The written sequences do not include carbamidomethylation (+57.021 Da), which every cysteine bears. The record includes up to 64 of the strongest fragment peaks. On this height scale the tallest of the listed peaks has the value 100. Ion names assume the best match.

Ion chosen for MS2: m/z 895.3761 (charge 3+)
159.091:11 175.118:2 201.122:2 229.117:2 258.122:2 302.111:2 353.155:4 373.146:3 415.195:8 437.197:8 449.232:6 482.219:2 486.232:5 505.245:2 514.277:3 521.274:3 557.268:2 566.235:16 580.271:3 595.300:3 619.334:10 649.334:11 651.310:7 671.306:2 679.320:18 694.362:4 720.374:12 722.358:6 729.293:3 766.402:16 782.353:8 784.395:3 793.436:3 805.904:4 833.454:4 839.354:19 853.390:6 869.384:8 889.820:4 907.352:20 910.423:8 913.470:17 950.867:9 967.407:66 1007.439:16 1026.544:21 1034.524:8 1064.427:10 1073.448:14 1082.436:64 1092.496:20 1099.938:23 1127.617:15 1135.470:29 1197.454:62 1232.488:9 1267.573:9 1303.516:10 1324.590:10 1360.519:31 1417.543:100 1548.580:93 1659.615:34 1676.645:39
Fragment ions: 175.118 [y1 +R] | 437.197 [y3 +MM] | 566.235 [y4 +E] | 679.320 [y5 +I] | 839.354 [y6 +C] | 967.407 [y8 +AG] | 1082.436 [y9 +D] | 1197.454 [y10 +D] | 1360.519 [y11 +Y] | 1417.543 [y12 +G] | 1548.580 [y13 +M] | 1676.645 [y14 +Q] | 907.352 [y15 2+ +H] | 950.867 [y16 2+ +S] | 1064.427 [y18 2+ +NL] | 1099.938 [y19 2+ +A] | 1135.470 [y20 2+ +A] | 229.117 [b2 +LD] | 415.195 [b3 +W] | 486.232 [b4 +A] | 557.268 [b5 +A] | 671.306 [b6 +N] | 784.395 [b7 +L] | 1267.573 [b11] | 1324.590 [b12 +G] | 1659.615 [y14-NH3] | 201.122 [a2] | 258.122 [WA internal] | 302.111 [DW internal] | 353.155 [SHQ internal] | 373.146 [DWA internal] | 159.091 [immonium W]
Best hit: LDWAANLSHQMGYDDAGCIEMMR (99%)
Calculated mass: 2683.1287 Da; Intensity explained: 73%; Cleavages seen: 19 of 22; Precursor neutral mass: 2683.106 Da; Residues the ladder does not order: L1-D2, A16-G17

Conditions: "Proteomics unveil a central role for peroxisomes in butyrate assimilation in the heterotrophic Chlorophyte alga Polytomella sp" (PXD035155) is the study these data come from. Source organism: Polytomella sp. SAG 198.80. Sample details: strain: SAG 198.80; material: cells; medium: HAP medium with acetate (1 gC/L); time: exponential growth phase. Proteolysis was carried out with trypsin. Acquisition instrument: Q Exactive HF.